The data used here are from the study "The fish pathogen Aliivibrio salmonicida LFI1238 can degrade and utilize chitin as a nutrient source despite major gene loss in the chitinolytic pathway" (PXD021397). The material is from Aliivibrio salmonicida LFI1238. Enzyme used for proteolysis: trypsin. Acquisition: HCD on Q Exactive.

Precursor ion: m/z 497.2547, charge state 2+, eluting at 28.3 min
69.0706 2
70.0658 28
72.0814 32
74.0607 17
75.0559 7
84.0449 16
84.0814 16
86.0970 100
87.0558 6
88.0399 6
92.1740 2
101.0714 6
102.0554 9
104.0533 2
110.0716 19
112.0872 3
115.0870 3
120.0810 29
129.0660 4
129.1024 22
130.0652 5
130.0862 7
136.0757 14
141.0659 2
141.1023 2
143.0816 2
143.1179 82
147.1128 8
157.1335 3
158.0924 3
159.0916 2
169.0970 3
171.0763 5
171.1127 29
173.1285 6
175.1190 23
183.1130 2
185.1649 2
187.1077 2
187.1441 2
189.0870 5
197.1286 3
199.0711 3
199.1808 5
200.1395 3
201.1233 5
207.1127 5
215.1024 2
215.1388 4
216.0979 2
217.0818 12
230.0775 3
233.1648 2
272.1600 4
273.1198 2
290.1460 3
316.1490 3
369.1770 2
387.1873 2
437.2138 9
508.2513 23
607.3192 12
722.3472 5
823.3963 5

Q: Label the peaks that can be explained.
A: 175.1190 -> y1+ +R; 290.1460 -> y2+ +D; 437.2138 -> y3+ +F; 216.0979 -> b2+ +TN; 158.0924 -> y1-NH3+; 273.1198 -> y2-NH3+; 199.0711 -> b2-NH3+; 74.0607 -> a1+; 86.0970 -> Imm-L/I; 87.0558 -> Imm-N; 88.0399 -> Imm-D; 112.0872 -> Imm-R-NH3; 120.0810 -> Imm-F

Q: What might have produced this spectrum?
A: TNLLDFDR
Conf.: good
Not ruled out: none